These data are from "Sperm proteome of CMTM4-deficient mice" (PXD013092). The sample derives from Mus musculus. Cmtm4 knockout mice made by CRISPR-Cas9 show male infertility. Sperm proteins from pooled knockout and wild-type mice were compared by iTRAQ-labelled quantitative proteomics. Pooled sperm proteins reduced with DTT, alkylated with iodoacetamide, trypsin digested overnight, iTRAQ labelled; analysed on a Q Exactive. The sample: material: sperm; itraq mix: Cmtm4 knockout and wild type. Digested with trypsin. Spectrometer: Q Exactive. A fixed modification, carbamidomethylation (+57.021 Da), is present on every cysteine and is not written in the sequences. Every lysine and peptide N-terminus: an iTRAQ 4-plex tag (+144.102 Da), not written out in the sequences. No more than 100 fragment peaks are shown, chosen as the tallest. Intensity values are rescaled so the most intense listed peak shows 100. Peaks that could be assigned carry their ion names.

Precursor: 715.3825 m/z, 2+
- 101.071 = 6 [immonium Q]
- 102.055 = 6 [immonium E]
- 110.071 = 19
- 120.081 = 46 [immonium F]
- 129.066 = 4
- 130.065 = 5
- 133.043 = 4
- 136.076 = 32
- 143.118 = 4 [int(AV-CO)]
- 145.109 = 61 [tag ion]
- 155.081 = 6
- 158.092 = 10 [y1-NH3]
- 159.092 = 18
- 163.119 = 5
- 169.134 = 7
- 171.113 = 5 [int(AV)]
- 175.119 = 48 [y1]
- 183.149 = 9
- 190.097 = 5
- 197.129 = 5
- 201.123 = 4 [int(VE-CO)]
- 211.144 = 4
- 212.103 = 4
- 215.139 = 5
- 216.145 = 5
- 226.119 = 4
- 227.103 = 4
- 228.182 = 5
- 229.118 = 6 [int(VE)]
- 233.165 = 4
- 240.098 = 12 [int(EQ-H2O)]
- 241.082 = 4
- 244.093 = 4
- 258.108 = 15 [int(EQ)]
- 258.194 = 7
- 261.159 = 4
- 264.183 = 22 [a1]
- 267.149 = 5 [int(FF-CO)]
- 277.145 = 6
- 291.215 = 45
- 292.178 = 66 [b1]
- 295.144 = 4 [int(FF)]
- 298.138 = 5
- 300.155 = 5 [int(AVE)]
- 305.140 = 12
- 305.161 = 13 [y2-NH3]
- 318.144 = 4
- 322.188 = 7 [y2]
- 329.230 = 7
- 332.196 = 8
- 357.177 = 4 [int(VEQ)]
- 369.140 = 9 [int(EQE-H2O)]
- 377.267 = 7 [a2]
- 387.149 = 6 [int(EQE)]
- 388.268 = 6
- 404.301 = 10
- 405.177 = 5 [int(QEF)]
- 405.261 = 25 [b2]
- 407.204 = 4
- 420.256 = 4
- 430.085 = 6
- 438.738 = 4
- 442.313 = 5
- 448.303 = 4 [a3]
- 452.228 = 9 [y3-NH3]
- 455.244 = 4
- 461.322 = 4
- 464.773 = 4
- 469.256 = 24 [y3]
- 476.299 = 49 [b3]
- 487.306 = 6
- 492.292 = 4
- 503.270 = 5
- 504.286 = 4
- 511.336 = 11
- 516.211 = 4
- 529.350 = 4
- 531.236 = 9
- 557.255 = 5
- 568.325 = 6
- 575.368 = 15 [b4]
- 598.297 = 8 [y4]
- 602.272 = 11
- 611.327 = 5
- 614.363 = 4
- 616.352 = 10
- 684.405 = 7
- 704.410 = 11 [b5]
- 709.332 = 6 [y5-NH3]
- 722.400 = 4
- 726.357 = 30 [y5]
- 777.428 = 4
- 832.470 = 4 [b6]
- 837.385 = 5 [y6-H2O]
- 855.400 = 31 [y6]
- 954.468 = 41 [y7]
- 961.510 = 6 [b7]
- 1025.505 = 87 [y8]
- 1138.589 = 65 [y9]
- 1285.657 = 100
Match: FIAVEQEFFR
Confidence: high, 99%
Next best: -
PTMs: only the fixed ones
Molecular formula: C66[13C]3H100N15[15N]O17
Theoretical neutral mass: 1428.7523 Da
Bonds covered: 9 of 9
Protein's organism: Mus musculus
Precursor neutral mass: 1428.750 Da
Order not shown by the fragments: none